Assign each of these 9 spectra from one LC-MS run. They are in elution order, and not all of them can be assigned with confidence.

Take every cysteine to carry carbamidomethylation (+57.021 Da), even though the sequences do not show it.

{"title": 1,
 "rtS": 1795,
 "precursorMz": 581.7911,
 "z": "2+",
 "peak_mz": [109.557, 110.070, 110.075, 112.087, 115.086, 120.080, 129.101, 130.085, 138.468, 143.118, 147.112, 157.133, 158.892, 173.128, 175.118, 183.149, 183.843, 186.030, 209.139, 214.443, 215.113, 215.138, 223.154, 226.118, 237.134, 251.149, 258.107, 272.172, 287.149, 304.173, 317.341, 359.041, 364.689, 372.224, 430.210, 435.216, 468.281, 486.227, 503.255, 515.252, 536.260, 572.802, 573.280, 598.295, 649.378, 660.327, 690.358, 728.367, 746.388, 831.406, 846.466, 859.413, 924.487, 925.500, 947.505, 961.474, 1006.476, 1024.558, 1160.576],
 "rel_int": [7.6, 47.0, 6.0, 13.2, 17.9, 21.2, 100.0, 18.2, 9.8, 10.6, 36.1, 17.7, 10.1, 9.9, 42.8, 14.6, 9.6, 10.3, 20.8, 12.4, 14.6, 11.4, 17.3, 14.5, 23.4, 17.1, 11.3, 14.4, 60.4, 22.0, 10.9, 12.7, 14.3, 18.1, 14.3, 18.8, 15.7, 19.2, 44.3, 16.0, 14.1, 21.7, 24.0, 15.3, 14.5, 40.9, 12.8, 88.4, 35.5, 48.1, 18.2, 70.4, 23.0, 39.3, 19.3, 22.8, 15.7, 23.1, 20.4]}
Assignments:
| m/z | ion |
|---|---|
| 175.118 | y1 |
| 503.255 | y5 |
| 728.367 | y7 |
| 364.689 | y7 2+ |
| 859.413 | y8 |
| 430.210 | y8 2+ |
| 304.173 | b2 |
| 435.216 | b3 |
| 660.327 | b5 |
| 215.113 | y2-NH3 |
| 486.227 | y5-NH3 |
| 287.149 | b2-NH3 |
| 573.280 | p-NH3 2+ |
| 112.087 | R-NH3 immonium |
| 120.080 | F immonium |
First choice: FRMPQPSSGR, highly likely
Explained intensity: 36%; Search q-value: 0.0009; Protein: NADH dehydrogenase [ubiquinone] flavoprotein 3, mitochondrial (NDUFV3, P56181); Species: Homo sapiens

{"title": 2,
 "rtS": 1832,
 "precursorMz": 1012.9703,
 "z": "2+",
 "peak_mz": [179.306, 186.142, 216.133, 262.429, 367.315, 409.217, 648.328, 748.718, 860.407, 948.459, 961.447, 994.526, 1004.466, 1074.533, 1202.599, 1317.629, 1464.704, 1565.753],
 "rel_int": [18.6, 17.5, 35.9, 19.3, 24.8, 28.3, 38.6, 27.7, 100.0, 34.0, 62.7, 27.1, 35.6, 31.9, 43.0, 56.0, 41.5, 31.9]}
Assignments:
| m/z | ion |
|---|---|
| 648.328 | y5 |
| 860.407 | y7 |
| 961.447 | y8 |
| 1074.533 | y9 |
| 1202.599 | y10 |
| 1317.629 | y11 |
| 1464.704 | y12 |
| 1565.753 | y13 |
| 948.459 | y16 2+ |
| 1004.466 | p-NH3 2+ |
| 216.133 | internal SK |
First choice: EDSKTFDQLTPDESKER, almost certain
Explained intensity: 76%; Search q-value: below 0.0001; Protein: Reticulocalbin-1 (RCN1, Q15293); Species: Homo sapiens

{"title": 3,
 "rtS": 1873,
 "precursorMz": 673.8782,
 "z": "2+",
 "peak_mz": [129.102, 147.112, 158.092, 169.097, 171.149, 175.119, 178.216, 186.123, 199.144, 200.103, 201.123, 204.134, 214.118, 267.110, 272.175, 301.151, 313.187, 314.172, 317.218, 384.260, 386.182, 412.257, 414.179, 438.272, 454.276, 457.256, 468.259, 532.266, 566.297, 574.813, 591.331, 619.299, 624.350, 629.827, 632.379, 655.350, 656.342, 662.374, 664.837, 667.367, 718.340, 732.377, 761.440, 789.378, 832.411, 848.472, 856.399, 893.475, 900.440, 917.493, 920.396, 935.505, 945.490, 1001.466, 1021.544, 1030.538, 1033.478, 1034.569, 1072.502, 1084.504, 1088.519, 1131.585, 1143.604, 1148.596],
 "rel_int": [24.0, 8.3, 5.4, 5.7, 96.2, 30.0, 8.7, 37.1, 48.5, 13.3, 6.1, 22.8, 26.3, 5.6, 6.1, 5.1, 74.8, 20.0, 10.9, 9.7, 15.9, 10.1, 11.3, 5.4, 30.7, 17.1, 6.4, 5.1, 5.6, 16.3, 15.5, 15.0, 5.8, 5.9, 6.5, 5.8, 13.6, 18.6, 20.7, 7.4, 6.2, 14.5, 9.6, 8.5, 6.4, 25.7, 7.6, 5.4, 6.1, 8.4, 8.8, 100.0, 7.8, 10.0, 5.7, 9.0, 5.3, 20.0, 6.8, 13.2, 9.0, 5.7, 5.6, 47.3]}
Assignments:
| m/z | ion |
|---|---|
| 147.112 | y1 |
| 204.134 | y2 |
| 317.218 | y3 |
| 454.276 | y4 |
| 591.331 | y5 |
| 662.374 | y6 |
| 761.440 | y7 |
| 848.472 | y8 |
| 935.505 | y9 |
| 468.259 | y9 2+ |
| 1034.569 | y10 |
| 574.813 | y11 2+ |
| 624.350 | y12 2+ |
| 199.144 | b2 |
| 313.187 | b3 |
| 412.257 | b4 |
| 893.475 | b9 |
| 1030.538 | b10 |
| 129.102 | y1-H2O |
| 186.123 | y2-H2O |
| 917.493 | y9-H2O |
| 1131.585 | y11-NH3 |
| 566.297 | y11-NH3 2+ |
| 667.367 | b7-H2O |
| 171.149 | a2 |
| 384.260 | a4 |
| 214.118 | internal VN |
| 301.151 | internal NVS |
First choice: VVNVSSVAHHIGK, almost certain
Explained intensity: 63%; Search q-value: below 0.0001; Protein: Retinol dehydrogenase 12 (RDH12, Q96NR8); Species: Homo sapiens

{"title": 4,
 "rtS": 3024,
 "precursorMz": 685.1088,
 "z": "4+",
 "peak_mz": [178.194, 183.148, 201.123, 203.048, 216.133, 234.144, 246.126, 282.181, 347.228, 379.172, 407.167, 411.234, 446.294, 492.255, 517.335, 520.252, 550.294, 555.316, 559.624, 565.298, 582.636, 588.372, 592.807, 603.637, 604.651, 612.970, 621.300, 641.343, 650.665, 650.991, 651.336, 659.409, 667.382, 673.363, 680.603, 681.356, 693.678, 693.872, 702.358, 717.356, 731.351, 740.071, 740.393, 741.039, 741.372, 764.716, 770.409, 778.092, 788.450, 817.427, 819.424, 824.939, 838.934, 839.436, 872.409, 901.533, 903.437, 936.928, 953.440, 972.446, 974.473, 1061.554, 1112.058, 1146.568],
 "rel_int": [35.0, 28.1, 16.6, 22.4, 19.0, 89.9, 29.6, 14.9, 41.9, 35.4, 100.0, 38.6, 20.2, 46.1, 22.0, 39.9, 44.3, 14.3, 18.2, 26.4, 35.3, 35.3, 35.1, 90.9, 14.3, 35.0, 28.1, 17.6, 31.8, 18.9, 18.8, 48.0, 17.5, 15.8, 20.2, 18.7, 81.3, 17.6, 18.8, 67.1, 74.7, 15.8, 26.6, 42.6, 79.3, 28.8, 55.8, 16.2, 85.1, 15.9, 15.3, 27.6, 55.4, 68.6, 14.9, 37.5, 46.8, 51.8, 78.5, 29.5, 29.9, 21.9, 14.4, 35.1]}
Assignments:
| m/z | ion |
|---|---|
| 234.144 | y2 |
| 347.228 | y3 |
| 446.294 | y4 |
| 517.335 | y5 |
| 588.372 | y6 |
| 659.409 | y7 |
| 788.450 | y8 |
| 901.533 | y9 |
| 1061.554 | y10 |
| 673.363 | y19 3+ |
| 740.071 | y21 3+ |
| 407.167 | b4 |
| 520.252 | b5 |
| 621.300 | b6 |
| 770.409 | b15 2+ |
| 838.934 | b16 2+ |
| 559.624 | b16 3+ |
| 612.970 | b17 3+ |
| 650.665 | b18 3+ |
| 693.678 | b19 3+ |
| 717.356 | b20 3+ |
| 741.039 | b21 3+ |
| 1146.568 | b22 2+ |
| 764.716 | b22 3+ |
| 216.133 | y2-H2O |
| 839.436 | y16-NH3 2+ |
| 702.358 | b7-H2O |
| 379.172 | a4 |
| 492.255 | a5 |
| 680.603 | p-H2O 4+ |
| 201.123 | internal TV |
| 741.372 | b21 3+ 13C |
First choice: [Gln->pyro-Glu]-QGTHITVVSHSRPVGHCLEAAAVLSK, almost certain
Explained intensity: 58%; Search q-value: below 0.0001; Protein: Pyruvate dehydrogenase E1 component subunit beta, mitochondrial (PDHB, P11177); Species: Homo sapiens

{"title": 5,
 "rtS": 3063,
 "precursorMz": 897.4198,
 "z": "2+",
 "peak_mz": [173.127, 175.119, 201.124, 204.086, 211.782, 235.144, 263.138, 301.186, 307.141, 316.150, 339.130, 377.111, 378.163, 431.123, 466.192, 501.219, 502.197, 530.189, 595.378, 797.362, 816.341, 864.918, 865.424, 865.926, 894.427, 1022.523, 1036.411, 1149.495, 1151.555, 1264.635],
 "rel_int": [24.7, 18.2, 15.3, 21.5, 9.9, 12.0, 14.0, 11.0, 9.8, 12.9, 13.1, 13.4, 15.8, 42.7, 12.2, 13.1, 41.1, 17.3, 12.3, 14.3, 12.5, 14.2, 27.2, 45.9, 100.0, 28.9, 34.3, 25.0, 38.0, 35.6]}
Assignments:
| m/z | ion |
|---|---|
| 175.119 | y1 |
| 894.427 | y8 |
| 1022.523 | y9 |
| 1151.555 | y10 |
| 1264.635 | y11 |
| 431.123 | b4 |
| 530.189 | b5 |
| 466.192 | b5-CH4SO |
| 502.197 | a5 |
| 865.424 | p-CH4SO 2+ |
| 865.926 | p-CH4SO 2+ 13C |
First choice: [Gln->pyro-Glu]-QGDM[Oxidation]VLEKPYSEATAR, highly likely
Explained intensity: 58%; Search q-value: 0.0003; Protein: Mitochondrial inner membrane m-AAA protease component AFG3L2 (AFG3L2, Q9Y4W6); Species: Homo sapiens

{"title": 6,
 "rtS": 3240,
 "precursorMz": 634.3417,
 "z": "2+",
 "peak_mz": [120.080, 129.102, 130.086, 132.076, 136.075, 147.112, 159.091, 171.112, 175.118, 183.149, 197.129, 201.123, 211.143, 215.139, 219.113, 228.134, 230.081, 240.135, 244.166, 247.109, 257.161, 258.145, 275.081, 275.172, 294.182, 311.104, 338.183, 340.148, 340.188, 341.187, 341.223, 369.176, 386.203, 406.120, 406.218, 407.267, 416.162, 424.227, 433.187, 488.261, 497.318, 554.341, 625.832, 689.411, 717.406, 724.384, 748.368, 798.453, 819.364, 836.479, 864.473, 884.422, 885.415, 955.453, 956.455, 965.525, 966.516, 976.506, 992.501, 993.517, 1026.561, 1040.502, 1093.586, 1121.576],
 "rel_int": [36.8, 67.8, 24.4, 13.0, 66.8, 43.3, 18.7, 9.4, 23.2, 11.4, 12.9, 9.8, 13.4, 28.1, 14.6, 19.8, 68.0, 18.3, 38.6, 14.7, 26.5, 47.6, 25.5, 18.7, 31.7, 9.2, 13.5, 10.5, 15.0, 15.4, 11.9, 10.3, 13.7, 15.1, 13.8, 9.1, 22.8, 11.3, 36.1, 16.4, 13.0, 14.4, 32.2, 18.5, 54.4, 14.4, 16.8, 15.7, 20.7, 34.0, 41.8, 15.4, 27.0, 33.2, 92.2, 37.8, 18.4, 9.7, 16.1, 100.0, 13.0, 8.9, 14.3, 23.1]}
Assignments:
| m/z | ion |
|---|---|
| 147.112 | y1 |
| 275.172 | y2 |
| 497.318 | b4 |
| 554.341 | b5 |
| 717.406 | b6 |
| 864.473 | b7 |
| 993.517 | b8 |
| 1121.576 | b9 |
| 129.102 | y1-H2O |
| 130.086 | y1-NH3 |
| 257.161 | y2-H2O |
| 258.145 | y2-NH3 |
| 386.203 | y3-H2O |
| 424.227 | b7-NH3 2+ |
| 488.261 | b8-H2O 2+ |
| 689.411 | a6 |
| 836.479 | a7 |
| 965.525 | a8 |
| 1093.586 | a9 |
| 625.832 | p-NH3 2+ |
| 120.080 | F immonium |
| 136.075 | Y immonium |
First choice: RNIIGYFEQK, almost certain
Explained intensity: 47%; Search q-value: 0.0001; Protein: Endoplasmic reticulum resident protein 44 (ERP44, Q9BS26); Species: Homo sapiens

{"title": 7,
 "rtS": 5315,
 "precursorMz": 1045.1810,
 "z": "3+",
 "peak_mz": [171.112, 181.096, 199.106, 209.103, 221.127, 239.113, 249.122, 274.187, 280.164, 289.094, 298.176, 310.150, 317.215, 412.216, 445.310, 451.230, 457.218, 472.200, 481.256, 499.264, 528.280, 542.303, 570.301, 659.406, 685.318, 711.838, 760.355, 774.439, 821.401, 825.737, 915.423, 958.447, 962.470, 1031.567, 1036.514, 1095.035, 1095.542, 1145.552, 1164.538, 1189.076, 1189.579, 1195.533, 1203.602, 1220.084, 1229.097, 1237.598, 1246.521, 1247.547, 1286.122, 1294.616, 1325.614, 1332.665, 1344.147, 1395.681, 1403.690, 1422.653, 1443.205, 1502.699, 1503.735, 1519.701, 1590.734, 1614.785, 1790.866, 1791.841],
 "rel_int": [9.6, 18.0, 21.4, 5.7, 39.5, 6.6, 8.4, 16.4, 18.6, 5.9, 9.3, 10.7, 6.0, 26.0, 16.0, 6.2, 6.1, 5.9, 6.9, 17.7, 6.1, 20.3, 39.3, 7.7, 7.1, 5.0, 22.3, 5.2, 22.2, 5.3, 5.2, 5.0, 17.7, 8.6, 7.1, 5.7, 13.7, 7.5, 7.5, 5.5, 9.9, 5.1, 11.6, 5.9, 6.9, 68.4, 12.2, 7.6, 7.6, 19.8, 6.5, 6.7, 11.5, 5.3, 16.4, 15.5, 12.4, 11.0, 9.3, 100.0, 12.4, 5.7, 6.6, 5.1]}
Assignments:
| m/z | ion |
|---|---|
| 317.215 | y3 |
| 445.310 | y4 |
| 659.406 | y6 |
| 774.439 | y7 |
| 1031.567 | y9 |
| 1203.602 | y11 |
| 1332.665 | y12 |
| 1403.690 | y13 |
| 1790.866 | y16 |
| 1095.035 | y20 2+ |
| 1145.552 | y21 2+ |
| 1189.076 | y22 2+ |
| 1237.598 | y23 2+ |
| 1294.616 | y24 2+ |
| 1344.147 | y25 2+ |
| 1443.205 | y27 2+ |
| 962.470 | y27 3+ |
| 249.122 | b2 |
| 1229.097 | y23-NH3 2+ |
| 1286.122 | y24-NH3 2+ |
| 528.280 | b5-H2O |
| 221.127 | a2 |
| 280.164 | internal PTV-H2O |
| 298.176 | internal PTV |
| 412.216 | internal PTVN |
| 472.200 | internal PSTGE |
| 1095.542 | y20 2+ 13C |
| 1189.579 | y22 2+ 13C |
First choice: TFPTVNPSTGEVICQVAEGDKEDVDKAVK, almost certain
Explained intensity: 45%; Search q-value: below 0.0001; Protein: Aldehyde dehydrogenase, mitochondrial (ALDH2, P05091); Species: Homo sapiens

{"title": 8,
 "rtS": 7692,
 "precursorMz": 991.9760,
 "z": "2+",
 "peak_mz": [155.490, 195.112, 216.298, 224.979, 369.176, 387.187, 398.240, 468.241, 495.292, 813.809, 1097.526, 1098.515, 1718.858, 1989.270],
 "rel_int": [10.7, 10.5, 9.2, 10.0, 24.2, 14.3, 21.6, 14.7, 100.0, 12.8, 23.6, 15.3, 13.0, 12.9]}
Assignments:
| m/z | ion |
|---|---|
| 398.240 | y4 |
| 495.292 | y5 |
| 1097.526 | y11 |
| 387.187 | b4 |
| 369.176 | b4-H2O |
| 468.241 | b5-H2O |
| 195.112 | internal PP |
First choice: DGITVVDWPFDDGAPPPGK, about even

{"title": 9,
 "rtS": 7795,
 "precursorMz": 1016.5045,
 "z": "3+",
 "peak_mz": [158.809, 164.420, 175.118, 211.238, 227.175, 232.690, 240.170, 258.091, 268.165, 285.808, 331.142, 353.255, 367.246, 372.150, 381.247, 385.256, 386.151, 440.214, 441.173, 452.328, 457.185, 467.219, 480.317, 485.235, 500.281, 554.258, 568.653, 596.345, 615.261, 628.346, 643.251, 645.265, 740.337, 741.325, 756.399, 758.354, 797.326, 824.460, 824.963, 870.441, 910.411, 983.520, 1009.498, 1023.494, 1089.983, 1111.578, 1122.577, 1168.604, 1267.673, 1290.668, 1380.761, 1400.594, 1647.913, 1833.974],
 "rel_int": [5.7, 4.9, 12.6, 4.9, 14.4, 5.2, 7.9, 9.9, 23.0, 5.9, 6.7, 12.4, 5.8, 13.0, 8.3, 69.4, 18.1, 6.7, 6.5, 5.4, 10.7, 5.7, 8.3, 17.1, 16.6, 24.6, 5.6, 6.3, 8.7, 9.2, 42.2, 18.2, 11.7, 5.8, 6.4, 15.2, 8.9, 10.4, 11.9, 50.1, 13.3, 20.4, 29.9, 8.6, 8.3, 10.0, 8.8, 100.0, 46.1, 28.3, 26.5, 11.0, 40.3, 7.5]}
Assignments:
| m/z | ion |
|---|---|
| 175.118 | y1 |
| 385.256 | y3 |
| 500.281 | y4 |
| 628.346 | y5 |
| 756.399 | y6 |
| 870.441 | y7 |
| 983.520 | y8 |
| 1111.578 | y9 |
| 1168.604 | y10 |
| 1267.673 | y11 |
| 1380.761 | y12 |
| 1647.913 | y15 |
| 824.460 | y15 2+ |
| 1833.974 | y17 |
| 372.150 | b4 |
| 485.235 | b5 |
| 645.265 | b6 |
| 758.354 | b7 |
| 1400.594 | b13 |
| 367.246 | y3-H2O |
| 467.219 | b5-H2O |
| 740.337 | b7-H2O |
| 741.325 | b7-NH3 |
| 227.175 | internal LL |
| 258.091 | internal PC |
| 268.165 | internal PGL |
| 331.142 | internal GLC |
| 381.247 | internal PGLL |
| 386.151 | internal PCQ |
| 457.185 | internal PCQA |
| 480.317 | internal PGLLV |
| 643.251 | internal PCQAGE |
| 824.963 | y15 2+ 13C |
First choice: DAQGLCIPCQAGEPGLLVGQINQQDPLR, almost certain
Explained intensity: 76%; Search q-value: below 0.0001; Protein: Long-chain fatty acid transport protein 1 (SLC27A1, Q6PCB7); Species: Homo sapiens

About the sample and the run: The biological material was derived from Homo sapiens. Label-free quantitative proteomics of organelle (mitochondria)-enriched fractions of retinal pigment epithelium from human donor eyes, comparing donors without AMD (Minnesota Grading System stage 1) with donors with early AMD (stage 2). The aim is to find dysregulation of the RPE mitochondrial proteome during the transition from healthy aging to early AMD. The sample: material: retinal pigment epithelium, organelle-enriched fraction; clinical group: early AMD (Minnesota Grading System stage 2). For digestion, trypsin was used. MS instrument: Orbitrap Fusion Lumos.